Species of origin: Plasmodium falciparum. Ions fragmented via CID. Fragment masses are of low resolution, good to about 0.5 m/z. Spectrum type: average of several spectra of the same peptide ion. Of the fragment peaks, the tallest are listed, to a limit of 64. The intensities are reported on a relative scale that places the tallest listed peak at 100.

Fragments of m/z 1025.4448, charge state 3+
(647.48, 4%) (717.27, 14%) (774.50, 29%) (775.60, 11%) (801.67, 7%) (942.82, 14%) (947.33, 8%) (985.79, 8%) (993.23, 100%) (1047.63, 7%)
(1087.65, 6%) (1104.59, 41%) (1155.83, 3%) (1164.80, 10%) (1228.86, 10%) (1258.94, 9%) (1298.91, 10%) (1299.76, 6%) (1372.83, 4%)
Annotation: none
Possible peptides: none found